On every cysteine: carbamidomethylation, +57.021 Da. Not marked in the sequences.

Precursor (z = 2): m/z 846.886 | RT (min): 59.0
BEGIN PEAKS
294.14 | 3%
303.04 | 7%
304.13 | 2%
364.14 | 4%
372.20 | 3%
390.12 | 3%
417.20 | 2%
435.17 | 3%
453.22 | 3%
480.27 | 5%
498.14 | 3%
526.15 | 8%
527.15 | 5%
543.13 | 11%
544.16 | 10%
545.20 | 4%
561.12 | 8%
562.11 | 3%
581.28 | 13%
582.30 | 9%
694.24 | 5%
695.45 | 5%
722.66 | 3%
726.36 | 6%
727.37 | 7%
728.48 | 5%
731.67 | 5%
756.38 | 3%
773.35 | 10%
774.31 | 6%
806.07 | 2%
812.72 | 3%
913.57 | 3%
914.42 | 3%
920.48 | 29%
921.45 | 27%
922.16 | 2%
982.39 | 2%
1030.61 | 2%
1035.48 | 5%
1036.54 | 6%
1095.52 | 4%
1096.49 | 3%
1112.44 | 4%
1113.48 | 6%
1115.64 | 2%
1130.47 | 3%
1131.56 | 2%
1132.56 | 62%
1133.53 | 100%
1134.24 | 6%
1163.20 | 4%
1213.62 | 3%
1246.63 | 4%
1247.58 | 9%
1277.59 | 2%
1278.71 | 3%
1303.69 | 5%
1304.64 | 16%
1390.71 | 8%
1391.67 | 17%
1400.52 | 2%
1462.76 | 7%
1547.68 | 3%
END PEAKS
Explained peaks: y2 at 294.14, y3 at 480.27, y4 at 581.28, y5 at 694.24, y7 at 920.48, y8 at 1035.48, y9 at 1132.56, y10 at 1246.63, y11 at 1303.69, y12 at 1390.71, b3 at 303.04, b4 at 390.12, b6 at 561.12, b8 at 773.35, b11 at 1112.44, b12 at 1213.62, y9-17 at 1115.64, b4-18 at 372.20, b6-18 at 543.13, b8-17 at 756.38, b10-17 at 982.39, b11-17 at 1095.52, b6 isotope at 562.11, b8 isotope at 774.31, b11-17 isotope at 1096.49
Rank 1: CAASGNPDPEITWFK (firm)
Modifications: only the fixed ones
Calculated monoisotopic mass: 1691.7614 Da
Backbone bonds with an ion: 10 of 14
Residues the ladder does not order: C1-A3, P9-E10, F14-K15

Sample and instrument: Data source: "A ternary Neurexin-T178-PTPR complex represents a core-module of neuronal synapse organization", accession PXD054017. Species listed for the study: Mus musculus and Rattus norvegicus. Recorded for this sample: material: brain membrane fraction; treatment: affinity purification with anti-PTPRS; method: Orbitrap Elite, CID top10. Digest: trypsin. Peptide fragmentation: CID. Fragment tolerance: 0.5 m/z.